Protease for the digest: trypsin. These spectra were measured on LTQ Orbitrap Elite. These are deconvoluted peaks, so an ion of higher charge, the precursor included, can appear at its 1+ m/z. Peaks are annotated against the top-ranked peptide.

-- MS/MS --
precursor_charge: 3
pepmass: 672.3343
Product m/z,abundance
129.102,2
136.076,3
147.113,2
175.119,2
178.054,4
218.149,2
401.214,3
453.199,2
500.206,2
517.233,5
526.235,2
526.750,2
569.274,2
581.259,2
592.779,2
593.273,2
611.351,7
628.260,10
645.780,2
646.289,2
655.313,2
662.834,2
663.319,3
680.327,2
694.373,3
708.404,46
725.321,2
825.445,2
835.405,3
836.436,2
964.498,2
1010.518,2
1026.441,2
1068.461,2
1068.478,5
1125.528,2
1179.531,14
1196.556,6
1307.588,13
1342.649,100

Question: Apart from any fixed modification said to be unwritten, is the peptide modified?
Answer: Yes, as follows: cyclisation to pyroglutamate on the N-terminus.

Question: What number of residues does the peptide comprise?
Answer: Residues: 17.

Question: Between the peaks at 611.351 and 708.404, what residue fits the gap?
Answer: The two peaks differ by 97.053; this matches proline (P), residue mass 97.053.

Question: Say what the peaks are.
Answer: {"y1": 175.119, "y3": 401.214, "y5": 611.351, "y6": 708.404, "y12(2+)": 694.373, "b5": 628.260, "b9(2+)": 526.235, "b10": 1179.531, "b11": 1307.588, "b9-H2O(2+)": 517.233, "b10-H2O(2+)": 581.259, "b11-NH3(2+)": 645.780}

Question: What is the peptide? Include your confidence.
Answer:
- [Gln->pyro-Glu]-QNHHQPPTQQQPPLPER | 99%

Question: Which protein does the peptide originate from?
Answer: Proline-rich protein 3 (PRR3, P79522), residues 7 to 23.

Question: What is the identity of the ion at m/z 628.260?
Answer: The ion b5 gives the peak at m/z 628.260; it corresponds to the first 5 residues (QNHHQ), charge 1+.

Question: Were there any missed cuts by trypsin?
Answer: Zero missed sites.